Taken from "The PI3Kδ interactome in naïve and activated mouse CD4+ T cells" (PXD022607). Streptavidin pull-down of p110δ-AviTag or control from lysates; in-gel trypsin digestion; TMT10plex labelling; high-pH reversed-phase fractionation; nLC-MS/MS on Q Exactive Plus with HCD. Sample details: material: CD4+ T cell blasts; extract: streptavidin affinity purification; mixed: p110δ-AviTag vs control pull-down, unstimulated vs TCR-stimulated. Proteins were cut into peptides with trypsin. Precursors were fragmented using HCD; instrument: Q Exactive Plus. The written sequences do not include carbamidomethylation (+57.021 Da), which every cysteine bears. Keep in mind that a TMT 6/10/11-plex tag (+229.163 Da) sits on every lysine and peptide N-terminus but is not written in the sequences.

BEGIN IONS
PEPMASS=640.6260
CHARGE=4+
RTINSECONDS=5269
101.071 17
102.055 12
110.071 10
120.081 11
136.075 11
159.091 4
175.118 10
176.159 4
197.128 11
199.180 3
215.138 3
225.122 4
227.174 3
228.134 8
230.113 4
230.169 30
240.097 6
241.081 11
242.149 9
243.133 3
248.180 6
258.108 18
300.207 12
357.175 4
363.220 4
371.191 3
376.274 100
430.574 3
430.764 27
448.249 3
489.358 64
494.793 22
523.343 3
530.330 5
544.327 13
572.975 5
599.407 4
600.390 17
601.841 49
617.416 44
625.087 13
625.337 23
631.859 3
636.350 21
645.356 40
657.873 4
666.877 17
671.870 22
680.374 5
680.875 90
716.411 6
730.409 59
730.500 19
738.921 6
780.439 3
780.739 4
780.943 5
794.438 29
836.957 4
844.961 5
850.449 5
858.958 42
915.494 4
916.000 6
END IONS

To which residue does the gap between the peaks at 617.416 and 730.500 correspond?
Difference 113.084, in line with leucine or isoleucine (L/I) (residue mass 113.084).

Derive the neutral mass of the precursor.
That works out to 2558.475 Da: (m/z − 1.00728) × 4.

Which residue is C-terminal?
It is lysine (K).

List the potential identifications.
ASKDQVDSAVQELLQLK [near certain, 99%]

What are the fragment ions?
376.274 y(1)+, 489.358 y(2)+, 617.416 y(3)+, 730.500 y(4)+, 430.764 b(4)++, 494.793 b(5)++, 544.327 b(6)++, 601.841 b(7)++, 645.356 b(8)++, 680.875 b(9)++, 730.409 b(10)++, 794.438 b(11)++, 858.958 b(12)++, 915.494 b(13)++, 599.407 y(3)-H2O+, 636.350 b(8)-H2O++, 671.870 b(9)-H2O++, 850.449 b(12)-NH3++, 199.180 internal-LL-CO, 215.138 internal-EL-CO, 225.122 internal-EL-H2O, 227.174 internal-LL, 228.134 internal-QV, 230.113 internal-QE-CO, 240.097 internal-QE-H2O, 242.149 internal-LQ, 243.133 internal-EL, 258.108 internal-QE, 357.175 internal-VQE, 371.191 internal-QEL, 101.071 immonium Q, 102.055 immonium E, 230.169 cleaved tag, 916.000 b(13)++ 13C